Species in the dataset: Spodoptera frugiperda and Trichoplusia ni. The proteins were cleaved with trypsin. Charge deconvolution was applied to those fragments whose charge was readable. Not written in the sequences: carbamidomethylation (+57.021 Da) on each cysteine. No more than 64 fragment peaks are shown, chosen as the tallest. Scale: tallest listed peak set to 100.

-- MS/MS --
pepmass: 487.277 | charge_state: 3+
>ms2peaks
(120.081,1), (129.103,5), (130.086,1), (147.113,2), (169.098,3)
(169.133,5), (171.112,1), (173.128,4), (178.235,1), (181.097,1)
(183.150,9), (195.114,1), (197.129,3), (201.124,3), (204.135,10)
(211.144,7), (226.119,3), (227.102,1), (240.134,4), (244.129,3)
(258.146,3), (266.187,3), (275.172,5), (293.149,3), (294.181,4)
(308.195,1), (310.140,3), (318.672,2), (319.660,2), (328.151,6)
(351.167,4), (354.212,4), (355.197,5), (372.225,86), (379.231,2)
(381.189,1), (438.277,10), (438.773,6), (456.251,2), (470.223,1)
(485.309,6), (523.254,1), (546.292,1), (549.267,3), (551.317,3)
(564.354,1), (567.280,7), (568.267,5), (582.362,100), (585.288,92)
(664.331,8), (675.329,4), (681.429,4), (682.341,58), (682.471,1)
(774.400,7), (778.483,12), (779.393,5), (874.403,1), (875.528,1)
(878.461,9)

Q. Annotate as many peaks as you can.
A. y1 +K (147.113), y2 +G (204.135), y3 +A (275.172), y4 +P (372.225), y5 +L (485.309), y6 +P (582.362), y7 +V (681.429), y8 +P (778.483), y9 +P (875.528), b2 +KE (258.146), b3 +P (355.197), b4 +T (456.251), b5 +E (585.288), b5^2 (293.149), b6 +P (682.341), b7 +P (779.393), b8 +V (878.461), y1-18 (129.103), y1-17 (130.086), y4-18 (354.212), b2-18 (240.134), b3-18^2 (169.098), b5-18 (567.280), b5-17 (568.267), b6-18 (664.331), PV-28 internal (169.133), PL-28 internal (183.150), PP internal (195.114), PV internal (197.129), PL internal (211.144), PAG internal (226.119), EP internal (227.102), PPV internal (294.181), PLP internal (308.195), EPT-18 internal (310.140), EPT internal (328.151)

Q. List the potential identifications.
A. KEPTEPPVPLPAGK (99%)

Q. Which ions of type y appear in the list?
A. y1, y2, y3, y4, y5, y6, y7, y8 and y9.

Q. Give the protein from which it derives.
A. Protein DEK (LOC113494226, A0A7E5VIU7, Trichoplusia ni), residues 213 to 226.

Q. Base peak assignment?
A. That's y6 at m/z 582.362, in other words the last 6 residues (PLPAGK), charge 1+.